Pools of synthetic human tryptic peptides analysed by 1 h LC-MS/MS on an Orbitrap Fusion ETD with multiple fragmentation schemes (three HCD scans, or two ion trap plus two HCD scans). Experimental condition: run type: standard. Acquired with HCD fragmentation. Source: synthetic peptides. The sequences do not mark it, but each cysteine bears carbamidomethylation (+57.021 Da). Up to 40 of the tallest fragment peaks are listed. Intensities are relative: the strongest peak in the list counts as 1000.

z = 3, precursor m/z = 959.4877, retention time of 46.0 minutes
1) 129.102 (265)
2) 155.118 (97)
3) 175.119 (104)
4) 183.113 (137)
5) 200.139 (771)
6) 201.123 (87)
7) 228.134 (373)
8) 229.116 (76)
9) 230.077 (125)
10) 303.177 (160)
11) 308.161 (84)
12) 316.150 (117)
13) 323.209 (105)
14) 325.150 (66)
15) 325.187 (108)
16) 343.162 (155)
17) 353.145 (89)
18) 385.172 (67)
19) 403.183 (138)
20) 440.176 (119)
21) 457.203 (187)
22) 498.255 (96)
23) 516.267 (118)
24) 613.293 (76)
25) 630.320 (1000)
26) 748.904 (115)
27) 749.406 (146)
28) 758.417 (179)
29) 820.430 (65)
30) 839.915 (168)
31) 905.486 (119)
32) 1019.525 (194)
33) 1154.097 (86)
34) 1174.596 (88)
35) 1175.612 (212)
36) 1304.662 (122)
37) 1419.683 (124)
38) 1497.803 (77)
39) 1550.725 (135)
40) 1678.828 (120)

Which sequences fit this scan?
NLNDLSSLDLIKMDEGVNFKPTEAGR
Chance of being right: 99%

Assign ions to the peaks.
175.119 y1+ | 303.177 y3+ | 630.320 y6+ | 758.417 y7+ | 905.486 y8+ | 1019.525 y9+ | 1175.612 y11+ | 1304.662 y12+ | 1419.683 y13+ | 1550.725 y14+ | 1678.828 y15+ | 839.915 y15++ | 1154.097 y21++ | 228.134 b2+ | 457.203 b4+ | 613.293 y6-NH3+ | 325.150 b3-NH3+ | 440.176 b4-NH3+ | 200.139 a2+ | 183.113 int LS-H2O | 201.123 int LS | 229.116 int DL | 230.077 int ND | 316.150 int DLS | 343.162 int LND | 403.183 int DLSS

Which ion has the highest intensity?
The identity of the m/z 630.320 peak is y6+: the last 6 residues (PTEAGR), charge 1+.

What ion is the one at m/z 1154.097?
That peak, m/z 1154.097, is y21++: the last 21 residues (SSLDLIKMDEGVNFKPTEAGR), charge 2+.